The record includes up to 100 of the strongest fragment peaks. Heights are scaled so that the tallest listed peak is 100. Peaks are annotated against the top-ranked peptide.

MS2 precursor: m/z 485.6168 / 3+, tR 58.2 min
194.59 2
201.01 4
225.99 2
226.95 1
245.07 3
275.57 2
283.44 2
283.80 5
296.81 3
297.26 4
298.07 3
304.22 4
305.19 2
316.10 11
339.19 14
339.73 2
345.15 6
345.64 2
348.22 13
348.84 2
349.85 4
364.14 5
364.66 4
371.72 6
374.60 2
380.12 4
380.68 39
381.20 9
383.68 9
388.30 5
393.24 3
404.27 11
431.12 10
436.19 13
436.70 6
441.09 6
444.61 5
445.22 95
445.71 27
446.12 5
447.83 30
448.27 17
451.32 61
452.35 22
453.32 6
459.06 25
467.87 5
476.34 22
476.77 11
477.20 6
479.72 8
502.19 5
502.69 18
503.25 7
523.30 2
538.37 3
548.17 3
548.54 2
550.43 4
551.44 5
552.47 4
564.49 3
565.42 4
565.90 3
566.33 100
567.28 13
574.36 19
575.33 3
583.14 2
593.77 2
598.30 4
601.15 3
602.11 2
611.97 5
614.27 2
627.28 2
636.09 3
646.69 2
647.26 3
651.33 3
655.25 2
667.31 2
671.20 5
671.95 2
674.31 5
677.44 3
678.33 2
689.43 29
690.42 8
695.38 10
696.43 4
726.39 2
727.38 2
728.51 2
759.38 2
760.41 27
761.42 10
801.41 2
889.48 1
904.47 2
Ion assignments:
- y1, 451.32
- y2, 566.33
- y3, 695.38
- y3++, 348.22
- y4++, 383.68
- b1, 404.27
- b3, 574.36
- b4, 689.43
- b5, 760.41
- b5++, 380.68
- b6, 889.48
- b6++, 445.22
- b7++, 502.69
- b6-H2O++, 436.19
- prec-H2O+++, 479.72
- y1 M+1, 452.35
- y2 M+1, 567.28
- b3 M+1, 575.33
- b4 M+1, 690.42
- y3 M+1, 696.43
- b5 M+1, 761.42
Proposed peptide: [TMTpro]-VGLDAEDK[TMTpro]
ID confidence: 99%
Alternatives: none
Modifications: a TMTpro tag on the N-terminus and a TMTpro tag on K8
Chemical formula: C51[13C]14H109N11[15N]4O21
Calculated monoisotopic mass: 1453.8274 Da
Precursor error: +0.8 ppm
Intensity explained: 56%
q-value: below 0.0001
Taxon: Streptomyces formicae
Neutral mass: 1453.829 Da

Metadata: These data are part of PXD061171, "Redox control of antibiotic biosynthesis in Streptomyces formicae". The sample is from Streptomyces formicae. Digestion was done with trypsin. Fragmentation by CID; spectra measured on Orbitrap Eclipse. The fragment scans are low resolution (about ±0.5 m/z).